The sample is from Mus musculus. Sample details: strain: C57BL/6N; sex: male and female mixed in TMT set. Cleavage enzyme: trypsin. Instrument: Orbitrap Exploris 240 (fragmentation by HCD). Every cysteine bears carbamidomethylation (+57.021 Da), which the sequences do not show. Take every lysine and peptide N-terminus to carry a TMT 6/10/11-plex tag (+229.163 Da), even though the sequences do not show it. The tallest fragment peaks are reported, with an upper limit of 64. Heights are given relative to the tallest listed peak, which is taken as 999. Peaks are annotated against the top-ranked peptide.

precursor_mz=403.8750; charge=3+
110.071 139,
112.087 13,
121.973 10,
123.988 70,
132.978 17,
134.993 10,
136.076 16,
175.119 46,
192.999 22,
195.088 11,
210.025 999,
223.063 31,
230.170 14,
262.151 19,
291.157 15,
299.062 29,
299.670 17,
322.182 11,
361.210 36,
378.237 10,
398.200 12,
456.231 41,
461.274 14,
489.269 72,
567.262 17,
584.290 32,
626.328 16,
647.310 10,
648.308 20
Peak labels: 110.07: imm(H) | 112.09: imm(R-17) | 175.12: y1 | 230.17: cleaved tag | 262.15: y2 | 361.21: b1 | 398.20: p-17^3 | 456.23: y4 | 461.27: a2 | 489.27: b2 | 567.26: y5-17 | 584.29: y5 | 626.33: b3
Rank 1: MQHQGHSR (99%)
Modified residues: only the fixed ones
Bonds covered: 6 of 7
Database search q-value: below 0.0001
Protein: Vacuolar protein sorting-associated protein 35 (Vps35, Q9EQH3)
Residues: 197-204